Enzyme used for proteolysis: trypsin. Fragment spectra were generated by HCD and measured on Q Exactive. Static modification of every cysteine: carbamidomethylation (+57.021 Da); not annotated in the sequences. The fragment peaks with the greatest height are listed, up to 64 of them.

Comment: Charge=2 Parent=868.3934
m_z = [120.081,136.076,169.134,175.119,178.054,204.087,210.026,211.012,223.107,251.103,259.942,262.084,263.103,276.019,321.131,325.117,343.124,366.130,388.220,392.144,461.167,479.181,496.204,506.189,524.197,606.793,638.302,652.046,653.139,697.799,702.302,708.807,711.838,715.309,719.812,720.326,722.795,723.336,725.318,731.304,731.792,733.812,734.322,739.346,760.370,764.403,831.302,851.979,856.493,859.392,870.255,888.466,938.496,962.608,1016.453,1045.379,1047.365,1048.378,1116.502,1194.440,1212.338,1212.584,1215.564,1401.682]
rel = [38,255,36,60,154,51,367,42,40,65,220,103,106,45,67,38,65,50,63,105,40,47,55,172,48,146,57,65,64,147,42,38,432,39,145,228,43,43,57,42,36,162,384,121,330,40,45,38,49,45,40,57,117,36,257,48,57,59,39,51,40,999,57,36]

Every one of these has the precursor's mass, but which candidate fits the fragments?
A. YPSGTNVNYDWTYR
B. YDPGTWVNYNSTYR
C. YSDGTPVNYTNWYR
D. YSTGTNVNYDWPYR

The answer is YSDGTPVNYTNWYR, option C. In terms of matched b and y ions, the counts are 2 for A, 1 for B, 10 for C and 3 for D.

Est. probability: 99%
Peak annotations:
m/z 175.119: y1 +R
m/z 638.302: y4 +NWY
m/z 739.346: y5 +T
m/z 1016.453: y7 +NY
m/z 1212.584: y9 +PV
m/z 606.793: y9^2
m/z 251.103: b2 +YS
m/z 366.130: b3 +D
m/z 524.197: b5 +GT
m/z 720.326: b7 +PV
m/z 734.322: y12-18^2
m/z 506.189: b5-18
m/z 702.302: b7-18
m/z 223.107: a2
m/z 496.204: a5
m/z 859.392: precursor-18^2
m/z 136.076: immonium Y